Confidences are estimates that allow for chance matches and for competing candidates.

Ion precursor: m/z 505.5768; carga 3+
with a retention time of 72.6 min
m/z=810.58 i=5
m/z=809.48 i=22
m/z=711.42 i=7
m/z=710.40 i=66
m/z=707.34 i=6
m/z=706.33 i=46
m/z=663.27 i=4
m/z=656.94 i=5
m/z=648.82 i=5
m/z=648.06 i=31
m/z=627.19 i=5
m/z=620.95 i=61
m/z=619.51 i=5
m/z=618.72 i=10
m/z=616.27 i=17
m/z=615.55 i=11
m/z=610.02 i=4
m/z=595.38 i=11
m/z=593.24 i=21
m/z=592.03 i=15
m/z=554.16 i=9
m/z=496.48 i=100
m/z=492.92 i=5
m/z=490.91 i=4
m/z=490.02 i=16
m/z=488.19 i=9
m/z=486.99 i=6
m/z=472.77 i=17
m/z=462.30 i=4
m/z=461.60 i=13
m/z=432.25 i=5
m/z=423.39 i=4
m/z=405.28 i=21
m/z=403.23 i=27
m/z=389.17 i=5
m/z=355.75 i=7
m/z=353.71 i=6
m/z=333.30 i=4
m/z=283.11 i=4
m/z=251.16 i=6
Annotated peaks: 333.30: y2+ +WK; 432.25: y3+ +V; 595.38: y4+ +Y; 710.40: y5+ +D; 355.75: y5++; 809.48: y6+ +V; 405.28: y6++; 461.60: y7++ +I; 554.16: y9++ +GQ; 618.72: y10++ +E; 593.24: b5+; 706.33: b6+ +I; 353.71: b6++; 403.23: b7++ +V; 592.03: b10++ +DYV; 251.16: a2+; 707.34: b6+ 13C; 711.42: y5+ 13C; 810.58: y6+ 13C
Top hit: DYEGQIVDYVWK (prob. 99%)
Mods: none; Formula: C71H99N15O22; Mass error: -0.2 ppm; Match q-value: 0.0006; Observed mass: 1513.709 Da; Residues the ladder does not order: D1-Y2, G4-Q5, W11-K12

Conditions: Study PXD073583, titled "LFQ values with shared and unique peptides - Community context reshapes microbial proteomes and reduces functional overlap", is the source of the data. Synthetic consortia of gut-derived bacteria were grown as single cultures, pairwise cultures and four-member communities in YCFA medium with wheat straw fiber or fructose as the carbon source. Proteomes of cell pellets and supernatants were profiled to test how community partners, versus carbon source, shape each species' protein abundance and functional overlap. The sample: medium: YCFA medium. Enzyme used for proteolysis: trypsin. The fragmentation method was CID. Fragments were measured at unit resolution, so match them within 0.5 m/z.